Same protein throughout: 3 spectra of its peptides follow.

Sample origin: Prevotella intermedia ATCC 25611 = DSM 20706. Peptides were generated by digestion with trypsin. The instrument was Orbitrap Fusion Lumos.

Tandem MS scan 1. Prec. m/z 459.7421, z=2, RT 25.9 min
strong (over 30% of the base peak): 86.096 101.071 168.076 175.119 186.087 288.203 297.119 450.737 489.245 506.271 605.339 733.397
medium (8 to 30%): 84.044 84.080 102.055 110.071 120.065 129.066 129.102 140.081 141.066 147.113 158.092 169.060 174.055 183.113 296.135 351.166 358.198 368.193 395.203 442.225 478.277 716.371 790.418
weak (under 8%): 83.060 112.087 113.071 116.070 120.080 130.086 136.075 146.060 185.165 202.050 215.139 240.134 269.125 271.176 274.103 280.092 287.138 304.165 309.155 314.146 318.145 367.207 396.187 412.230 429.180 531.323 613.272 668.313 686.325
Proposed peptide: QGQVW[+31.9898]IR, 0.90
Fragment ions:
175.119 → y_1 +R
288.203 → y_2 +I
506.271 → y_3 +W[+31.9898]
605.339 → y_4 +V
733.397 → y_5 +Q
367.207 → y_5²⁺
790.418 → y_6 +G
186.087 → b_2 +QG
314.146 → b_3 +Q
271.176 → y_2-NH3
489.245 → y_3-NH3
716.371 → y_5-NH3
168.076 → b_2-H2O
169.060 → b_2-NH3
296.135 → b_3-H2O
297.119 → b_3-NH3
395.203 → b_4-H2O
396.187 → b_4-NH3
613.272 → b_5-H2O
101.071 → a_1
158.092 → a_2
450.737 → p-H2O²⁺
318.145 → int. VW[+31.9898]
84.044 → imm(Q-NH3)
86.096 → imm(L/I)
112.087 → imm(R-NH3)

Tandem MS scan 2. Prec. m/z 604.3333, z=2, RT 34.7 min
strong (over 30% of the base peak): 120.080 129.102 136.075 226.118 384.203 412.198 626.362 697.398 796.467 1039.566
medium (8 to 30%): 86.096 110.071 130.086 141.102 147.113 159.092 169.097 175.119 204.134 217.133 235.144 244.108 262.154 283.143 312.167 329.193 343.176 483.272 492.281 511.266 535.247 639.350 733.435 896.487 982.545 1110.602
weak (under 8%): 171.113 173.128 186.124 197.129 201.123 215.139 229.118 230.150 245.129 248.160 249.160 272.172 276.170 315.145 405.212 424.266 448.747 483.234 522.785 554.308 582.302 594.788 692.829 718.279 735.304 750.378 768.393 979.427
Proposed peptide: PAGWVAPVTPGR, 0.99
Fragment ions:
175.119 → y_1 +R
329.193 → y_3 +PG
626.362 → y_6 +PVT
697.398 → y_7 +A
796.467 → y_8 +V
982.545 → y_9 +W
1039.566 → y_10 +G
1110.602 → y_11 +A
169.097 → b_2 +PA
226.118 → b_3 +G
412.198 → b_4 +W
511.266 → b_5 +V
582.302 → b_6 +A
312.167 → y_3-NH3
141.102 → a_2
384.203 → a_4
483.272 → a_5
554.308 → a_6
171.113 → int. VA
173.128 → int. VT-CO
197.129 → int. PV
201.123 → int. VT
244.108 → int. GW
315.145 → int. AGW
343.176 → int. GWV
159.092 → imm(W)

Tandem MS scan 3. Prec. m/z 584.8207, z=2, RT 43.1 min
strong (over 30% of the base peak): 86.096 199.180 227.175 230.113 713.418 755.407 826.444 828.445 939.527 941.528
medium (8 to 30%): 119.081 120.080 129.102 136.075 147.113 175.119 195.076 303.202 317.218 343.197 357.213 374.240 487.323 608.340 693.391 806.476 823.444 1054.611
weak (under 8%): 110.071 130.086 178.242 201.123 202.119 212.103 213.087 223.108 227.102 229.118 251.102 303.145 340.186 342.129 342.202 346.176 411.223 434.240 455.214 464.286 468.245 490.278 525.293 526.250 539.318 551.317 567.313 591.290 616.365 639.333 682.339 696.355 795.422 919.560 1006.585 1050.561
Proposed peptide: TQLAFGSFGIK, 0.99
Fragment ions:
147.113 → y_1 +K
317.218 → y_3 +GI
464.286 → y_4 +F
551.317 → y_5 +S
608.340 → y_6 +G
755.407 → y_7 +F
826.444 → y_8 +A
939.527 → y_9 +L
230.113 → b_2 +TQ
343.197 → b_3 +L
129.102 → y_1-H2O
130.086 → y_1-NH3
1050.561 → y_10-NH3
525.293 → y_10-H2O²⁺
212.103 → b_2-H2O
213.087 → b_2-NH3
202.119 → a_2
86.096 → imm(L/I)
120.080 → imm(F)

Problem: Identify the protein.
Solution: Large ribosomal subunit protein uL16 (rplP, A0A0H5B2S9).

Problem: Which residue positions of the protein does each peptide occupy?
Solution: TQLAFGSFGIK (26-36), QGQVWIR (62-68), PAGWVAPVTPGR (91-102).

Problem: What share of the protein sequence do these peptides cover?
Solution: Residue count: 30 covered of 142 total (21%).